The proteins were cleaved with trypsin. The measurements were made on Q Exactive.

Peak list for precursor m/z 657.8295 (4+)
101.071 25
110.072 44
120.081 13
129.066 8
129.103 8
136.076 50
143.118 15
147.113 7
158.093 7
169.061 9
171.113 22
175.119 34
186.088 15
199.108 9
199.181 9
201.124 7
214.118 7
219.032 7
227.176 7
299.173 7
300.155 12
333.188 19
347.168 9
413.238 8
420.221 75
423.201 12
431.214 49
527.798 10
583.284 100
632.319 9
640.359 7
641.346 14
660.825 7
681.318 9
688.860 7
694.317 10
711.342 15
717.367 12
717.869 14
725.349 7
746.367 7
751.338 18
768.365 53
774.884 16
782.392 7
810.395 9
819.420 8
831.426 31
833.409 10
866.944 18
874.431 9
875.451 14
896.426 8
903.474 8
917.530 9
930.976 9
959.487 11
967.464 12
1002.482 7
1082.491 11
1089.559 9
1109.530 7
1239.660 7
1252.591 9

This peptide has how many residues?
Number of residues: 24.

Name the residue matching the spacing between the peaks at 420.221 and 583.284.
The gap comes to 163.063. The residue that fits is tyrosine (Y), residue mass 163.063.

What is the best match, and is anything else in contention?
LGLQNTHFQTVHGLDAQGQYSSAR
Match probability: 99%
Runners-up: none

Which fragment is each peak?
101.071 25 immonium Q
110.072 44 immonium H
120.081 13 immonium F
129.066 8 unassigned
129.103 8 unassigned
136.076 50 immonium Y
143.118 15 a2+
147.113 7 unassigned
158.093 7 y1-NH3+
169.061 9 unassigned
171.113 22 b2+
175.119 34 y1+
186.088 15 internal QG
199.108 9 unassigned
199.181 9 unassigned
201.124 7 internal TV
214.118 7 unassigned
219.032 7 unassigned
227.176 7 unassigned
299.173 7 internal GLQ
300.155 12 internal LDA
333.188 19 y3+
347.168 9 y6-H2O++
413.238 8 unassigned
420.221 75 y4+
423.201 12 internal HGLD
431.214 49 unassigned
527.798 10 unassigned
583.284 100 y5+
632.319 9 unassigned
640.359 7 unassigned
641.346 14 unassigned
660.825 7 unassigned
681.318 9 unassigned
688.860 7 b12++
694.317 10 y6-NH3+
711.342 15 y6+
717.367 12 b13++
717.869 14 b13++ M+1
725.349 7 unassigned
746.367 7 unassigned
751.338 18 y7-NH3+
768.365 53 y7+
774.884 16 unassigned
782.392 7 unassigned
810.395 9 unassigned
819.420 8 unassigned
831.426 31 b15++
833.409 10 unassigned
866.944 18 b16++
874.431 9 unassigned
875.451 14 unassigned
896.426 8 y8+
903.474 8 unassigned
917.530 9 unassigned
930.976 9 b17++
959.487 11 b18++
967.464 12 y9+
1002.482 7 unassigned
1082.491 11 y10+
1089.559 9 unassigned
1109.530 7 unassigned
1239.660 7 b11+
1252.591 9 y12+

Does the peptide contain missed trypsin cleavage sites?
No site was missed.

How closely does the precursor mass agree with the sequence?
The calculated m/z is 657.8283, so the error is +1.8 ppm.

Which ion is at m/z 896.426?
The m/z 896.426 peak is y8+, meaning the last 8 residues (QGQYSSAR), charge 1+.

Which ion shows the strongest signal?
It is y5+ at m/z 583.284: the last 5 residues (YSSAR), charge 1+.